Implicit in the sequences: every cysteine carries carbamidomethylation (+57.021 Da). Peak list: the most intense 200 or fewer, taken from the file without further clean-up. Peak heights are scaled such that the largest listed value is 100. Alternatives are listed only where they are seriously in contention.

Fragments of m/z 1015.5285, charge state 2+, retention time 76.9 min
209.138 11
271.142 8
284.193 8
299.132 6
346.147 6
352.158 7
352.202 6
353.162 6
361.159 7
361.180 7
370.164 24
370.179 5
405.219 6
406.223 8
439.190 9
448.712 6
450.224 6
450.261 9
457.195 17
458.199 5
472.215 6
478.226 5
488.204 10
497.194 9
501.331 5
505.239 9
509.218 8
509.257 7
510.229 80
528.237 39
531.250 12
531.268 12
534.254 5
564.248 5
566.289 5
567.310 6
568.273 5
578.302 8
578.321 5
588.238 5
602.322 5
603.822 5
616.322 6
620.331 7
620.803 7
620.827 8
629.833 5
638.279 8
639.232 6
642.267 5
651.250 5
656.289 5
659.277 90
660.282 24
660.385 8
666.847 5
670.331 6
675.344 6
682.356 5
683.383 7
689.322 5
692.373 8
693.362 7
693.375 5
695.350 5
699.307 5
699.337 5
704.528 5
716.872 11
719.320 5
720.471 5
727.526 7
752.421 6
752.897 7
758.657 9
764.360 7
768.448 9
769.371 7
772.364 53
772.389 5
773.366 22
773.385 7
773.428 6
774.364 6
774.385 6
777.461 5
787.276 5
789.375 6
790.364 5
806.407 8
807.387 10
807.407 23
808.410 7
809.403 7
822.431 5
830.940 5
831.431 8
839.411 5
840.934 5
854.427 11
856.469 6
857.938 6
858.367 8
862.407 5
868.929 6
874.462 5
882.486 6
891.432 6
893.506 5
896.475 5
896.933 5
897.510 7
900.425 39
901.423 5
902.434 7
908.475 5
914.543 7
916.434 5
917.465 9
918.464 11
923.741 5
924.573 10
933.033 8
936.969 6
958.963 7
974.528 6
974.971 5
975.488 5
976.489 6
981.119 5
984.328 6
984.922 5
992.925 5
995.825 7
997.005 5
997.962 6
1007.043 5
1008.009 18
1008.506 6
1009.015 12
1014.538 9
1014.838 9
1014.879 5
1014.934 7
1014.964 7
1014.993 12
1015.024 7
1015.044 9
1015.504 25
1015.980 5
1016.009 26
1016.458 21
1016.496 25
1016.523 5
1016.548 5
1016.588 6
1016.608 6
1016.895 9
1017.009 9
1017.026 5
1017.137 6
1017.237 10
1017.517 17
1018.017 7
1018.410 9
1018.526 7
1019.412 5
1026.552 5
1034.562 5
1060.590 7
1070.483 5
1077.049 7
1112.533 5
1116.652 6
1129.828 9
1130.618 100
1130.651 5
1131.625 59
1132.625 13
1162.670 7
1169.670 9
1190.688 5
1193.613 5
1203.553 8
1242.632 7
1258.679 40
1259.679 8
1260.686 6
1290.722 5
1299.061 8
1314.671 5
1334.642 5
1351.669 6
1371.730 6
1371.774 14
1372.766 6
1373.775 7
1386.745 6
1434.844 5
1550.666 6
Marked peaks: 271.142 (a4) | 299.132 (b4) | 352.158 (b5-18) | 370.164 (b5) | 439.190 (b6-18) | 457.195 (b6) | 458.199 (b6 13C) | 510.229 (b7-18) | 528.237 (b7) | 578.321 (y5) | 620.827 (y11-18^2) | 629.833 (y11^2) | 659.277 (b8) | 660.282 (b8 13C) | 675.344 (y6-17) | 692.373 (y6) | 693.375 (y6 13C) | 772.364 (b9) | 773.366 (b9 13C) | 774.364 (b9 13C2) | 789.375 (y7-18) | 790.364 (y7-17) | 807.407 (y7) | 808.410 (y7 13C) | 822.431 (y15-17^2) | 830.940 (y15^2) | 857.938 (y16-17^2) | 900.425 (b10) | 901.423 (b10 13C) | 1130.618 (y10) | 1131.625 (y10 13C) | 1132.625 (y10 13C2) | 1258.679 (y11) | 1259.679 (y11 13C) | 1260.686 (y11 13C2) | 1371.774 (y12) | 1372.766 (y12 13C) | 1373.775 (y12 13C2)
Leading candidate: (+26)-AGGSASAMLQPLLDNQVGFK
Chance of being right: 0.40

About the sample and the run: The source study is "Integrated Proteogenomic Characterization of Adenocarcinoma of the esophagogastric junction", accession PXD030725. The sample derives from Homo sapiens. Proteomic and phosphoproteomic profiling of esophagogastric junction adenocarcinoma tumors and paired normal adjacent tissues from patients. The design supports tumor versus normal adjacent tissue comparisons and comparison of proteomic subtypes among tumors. Recorded for this sample: material: esophagogastric junction tissue. The protease here was trypsin. Instrument: autoflex.